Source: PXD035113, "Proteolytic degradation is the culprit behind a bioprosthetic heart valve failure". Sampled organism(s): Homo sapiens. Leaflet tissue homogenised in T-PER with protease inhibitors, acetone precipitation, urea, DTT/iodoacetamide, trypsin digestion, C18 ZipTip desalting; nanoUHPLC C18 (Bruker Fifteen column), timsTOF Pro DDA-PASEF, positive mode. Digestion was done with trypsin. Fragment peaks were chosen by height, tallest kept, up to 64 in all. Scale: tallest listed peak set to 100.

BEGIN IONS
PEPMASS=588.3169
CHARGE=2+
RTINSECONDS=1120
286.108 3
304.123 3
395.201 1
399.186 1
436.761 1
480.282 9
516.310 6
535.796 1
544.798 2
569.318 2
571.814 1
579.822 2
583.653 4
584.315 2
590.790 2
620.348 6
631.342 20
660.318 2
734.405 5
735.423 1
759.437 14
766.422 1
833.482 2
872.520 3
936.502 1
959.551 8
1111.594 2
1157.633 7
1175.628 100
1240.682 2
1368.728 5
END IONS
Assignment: SESLKDVLER
Est. probability: 99%
Other contenders: none close
Chemical formula: C49H86N14O19
Theoretical neutral mass: 1174.6194 Da
Precursor error: -0.1 ppm
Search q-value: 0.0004
Order not fixed by the main ion series: V7-R10
Annotation: 516.310 = y4, 631.342 = y5, 759.437 = y6, 872.520 = y7, 436.761 = y7 2+, 959.551 = y8, 480.282 = y8 2+, 544.798 = y9 2+, 660.318 = b6, 535.796 = y9-H2O 2+, 286.108 = b3-H2O, 399.186 = b4-H2O, 1175.628 = p